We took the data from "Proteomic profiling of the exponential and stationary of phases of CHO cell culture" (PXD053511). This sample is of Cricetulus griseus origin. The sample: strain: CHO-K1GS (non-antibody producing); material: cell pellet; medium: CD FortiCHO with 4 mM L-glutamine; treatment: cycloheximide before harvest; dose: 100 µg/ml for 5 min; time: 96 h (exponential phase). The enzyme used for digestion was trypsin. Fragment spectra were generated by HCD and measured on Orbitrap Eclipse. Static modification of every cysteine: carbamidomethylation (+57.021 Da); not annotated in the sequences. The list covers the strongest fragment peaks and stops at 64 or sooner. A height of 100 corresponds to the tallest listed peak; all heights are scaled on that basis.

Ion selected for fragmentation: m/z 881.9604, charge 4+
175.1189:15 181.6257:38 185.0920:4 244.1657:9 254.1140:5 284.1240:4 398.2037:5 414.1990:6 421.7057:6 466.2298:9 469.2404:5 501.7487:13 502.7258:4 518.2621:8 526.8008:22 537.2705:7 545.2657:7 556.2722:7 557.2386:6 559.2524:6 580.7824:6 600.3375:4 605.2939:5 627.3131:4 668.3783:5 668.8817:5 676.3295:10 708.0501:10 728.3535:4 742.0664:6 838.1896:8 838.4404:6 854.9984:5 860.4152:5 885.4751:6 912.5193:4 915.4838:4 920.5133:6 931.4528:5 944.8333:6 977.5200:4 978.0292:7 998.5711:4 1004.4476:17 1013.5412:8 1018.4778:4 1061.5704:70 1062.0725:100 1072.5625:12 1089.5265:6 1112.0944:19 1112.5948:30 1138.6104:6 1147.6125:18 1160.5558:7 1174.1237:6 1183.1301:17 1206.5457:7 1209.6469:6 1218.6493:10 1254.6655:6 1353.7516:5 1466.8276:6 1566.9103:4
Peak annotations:
mz,ion
600.3375,y5
885.4751,y7
998.5711,y8
1353.7516,y11
1466.8276,y12
977.5200,y17^2+
1061.5704,y19^2+
708.0501,y19^3+
1112.0944,y20^2+
1147.6125,y21^2+
1183.1301,y22^2+
1218.6493,y23^2+
676.3295,b7
860.4152,b9
1018.4778,b11
1089.5265,b12
1160.5558,b13
668.3783,y11-18^2+
1138.6104,y21-18^2+
1174.1237,y22-18^2+
1209.6469,y23-18^2+
559.2524,b6-18
284.1240,internal PAD
398.2037,internal PSAAA
469.2404,internal PSAAAA
518.2621,internal PSSFV
557.2386,internal PADMAA
605.2939,internal PSSFVS
668.8817,y11-18^2+ 13C
978.0292,y17^2+ 13C
1062.0725,y19^2+ 13C
1112.5948,y20^2+ 13C
Possible identities:
1) ASPSSFVSPSAAAAATPADMAAVLQQVLERPELNK (confidence 90%)
Modifications: none
Calculated mass: 3523.7981 Da
Error: +4.1 ppm
Intensity explained: 60%
Bond coverage: 14 of 34
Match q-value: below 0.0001
Protein match: Nucleoprotein TPR (Tpr, A0A8C2MUJ2)
Taxon: Cricetulus griseus
Order not shown by the fragments: A1-V7, S8-P9, S10-A11, P17-A18, D19-V23, Q25-V27, E29-R30, P31-K35